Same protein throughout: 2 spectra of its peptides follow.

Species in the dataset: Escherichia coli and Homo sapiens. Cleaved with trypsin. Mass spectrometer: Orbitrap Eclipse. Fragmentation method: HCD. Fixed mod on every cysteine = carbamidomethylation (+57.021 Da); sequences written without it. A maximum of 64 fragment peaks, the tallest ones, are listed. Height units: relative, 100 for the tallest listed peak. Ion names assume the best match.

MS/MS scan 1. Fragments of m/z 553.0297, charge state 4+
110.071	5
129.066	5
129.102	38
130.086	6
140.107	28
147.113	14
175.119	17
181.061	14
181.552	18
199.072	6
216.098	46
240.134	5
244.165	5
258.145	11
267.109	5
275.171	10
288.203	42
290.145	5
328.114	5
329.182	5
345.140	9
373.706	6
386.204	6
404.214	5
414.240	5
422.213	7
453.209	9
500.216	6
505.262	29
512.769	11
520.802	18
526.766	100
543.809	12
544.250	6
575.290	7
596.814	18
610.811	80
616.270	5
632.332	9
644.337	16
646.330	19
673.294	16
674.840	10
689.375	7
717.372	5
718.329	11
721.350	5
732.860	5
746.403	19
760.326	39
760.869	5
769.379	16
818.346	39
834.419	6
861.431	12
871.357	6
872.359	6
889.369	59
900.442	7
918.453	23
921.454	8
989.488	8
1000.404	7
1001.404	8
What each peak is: 147.113 [y1 +K], 275.171 [y2 +Q], 404.214 [y3 +E], 505.262 [y4 +T], 746.403 [y6 +GK[+56.0262]], 373.706 [y6++], 861.431 [y7 +D], 918.453 [y8 +G], 989.488 [y9 +A], 329.182 [b3 +KAE], 386.204 [b4 +G], 526.766 [b13++], 575.290 [b14++ +P], 610.811 [b15++ +A], 646.330 [b16++ +A], 674.840 [b17++ +G], 760.869 [b19++ +DG], 129.102 [y1-H2O], 130.086 [y1-NH3], 258.145 [y2-NH3], 422.213 [y7-H2O++], 900.442 [y8-H2O], 240.134 [APA internal]
Likeliest peptide: KAEGGGGGGRPGAPAAGDGK[+56.0262]TEQK
Estimated probability: 0.90

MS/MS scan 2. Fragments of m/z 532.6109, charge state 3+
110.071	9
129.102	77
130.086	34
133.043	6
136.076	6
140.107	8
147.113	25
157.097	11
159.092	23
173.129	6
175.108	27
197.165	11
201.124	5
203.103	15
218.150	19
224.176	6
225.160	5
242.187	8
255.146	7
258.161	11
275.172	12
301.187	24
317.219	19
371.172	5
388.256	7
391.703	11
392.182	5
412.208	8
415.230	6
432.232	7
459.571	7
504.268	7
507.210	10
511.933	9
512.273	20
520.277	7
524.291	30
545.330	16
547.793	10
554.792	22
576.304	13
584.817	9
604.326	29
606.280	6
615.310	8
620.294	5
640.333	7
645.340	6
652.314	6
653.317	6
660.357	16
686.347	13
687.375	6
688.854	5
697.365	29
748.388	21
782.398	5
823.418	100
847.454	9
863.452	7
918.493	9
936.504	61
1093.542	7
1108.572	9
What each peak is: 147.113 [y1 +K], 301.187 [y3 +PG], 415.230 [y4 +N], 615.310 [y6 +AE], 686.347 [y7 +A], 412.208 [y8++ +H], 504.268 [y9++ +K[+56.0262]], 1108.572 [y10 +T], 554.792 [y10++], 604.326 [y11++ +V], 697.365 [y12++ +W], 203.103 [b2 +TT], 129.102 [y1-H2O], 130.086 [y1-NH3], 688.854 [y12-NH3++], 371.172 [b3-H2O], 175.108 [a2], 173.129 [VT-CO internal], 201.124 [VT internal], 110.071 [imm H], 159.092 [imm W]
Likeliest peptide: TTWVTK[+56.0262]HAAENPGK
Estimated probability: 0.90

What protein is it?
Heterogeneous nuclear ribonucleoprotein U (HNRNPU, Q00839, Homo sapiens).

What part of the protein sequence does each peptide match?
KAEGGGGGGRPGAPAAGDGKTEQK (215-238), TTWVTKHAAENPGK (511-524).

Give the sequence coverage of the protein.
Coverage: 38 of 825 residues, 5%.